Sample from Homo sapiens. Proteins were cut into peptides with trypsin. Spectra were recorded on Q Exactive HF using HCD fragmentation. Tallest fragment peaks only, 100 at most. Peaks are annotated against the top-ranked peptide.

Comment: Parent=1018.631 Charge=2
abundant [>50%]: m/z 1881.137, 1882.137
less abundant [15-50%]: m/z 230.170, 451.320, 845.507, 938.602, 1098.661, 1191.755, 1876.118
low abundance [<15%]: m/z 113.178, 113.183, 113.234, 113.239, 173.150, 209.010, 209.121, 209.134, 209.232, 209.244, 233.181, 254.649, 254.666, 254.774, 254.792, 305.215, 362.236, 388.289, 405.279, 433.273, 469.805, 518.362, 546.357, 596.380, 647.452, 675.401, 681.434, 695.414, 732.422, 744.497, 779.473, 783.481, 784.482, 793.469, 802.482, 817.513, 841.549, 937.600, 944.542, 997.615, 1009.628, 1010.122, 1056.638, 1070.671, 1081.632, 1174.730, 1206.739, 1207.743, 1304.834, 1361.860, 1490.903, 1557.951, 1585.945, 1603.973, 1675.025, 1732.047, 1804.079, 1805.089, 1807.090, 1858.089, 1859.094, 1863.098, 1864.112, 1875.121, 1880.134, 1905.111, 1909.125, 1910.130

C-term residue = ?
K = lysine.

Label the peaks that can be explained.
305.22 (tag ion); 362.24 (b1+); 405.28 (a2+); 433.27 (b2+); 451.32 (y1+); 518.36 (a3+); 546.36 (b3+); 596.38 (y8++); 675.40 (b4+); 681.43 (y10++); 695.41 (b11++); 732.42 (b5+); 744.50 (y4+); 793.47 (b13++); 817.51 (a6+); 841.55 (y5+); 845.51 (b6+); 938.60 (y6+); 1009.63 (precursor-H2O++); 1010.12 (precursor-NH3++); 1070.67 (a8+); 1081.63 (b8-NH3+); 1098.66 (b8+); 1174.73 (y8-NH3+); 1191.76 (y8+); 1304.83 (y9+); 1361.86 (y10+); 1490.90 (y11+); 1557.95 (a13+); 1585.95 (b13+); 1675.03 (y13+)

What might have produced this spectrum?
[TMTpro]-GALEGLPRPPPPVK[TMTpro]
Estimated confidence: very high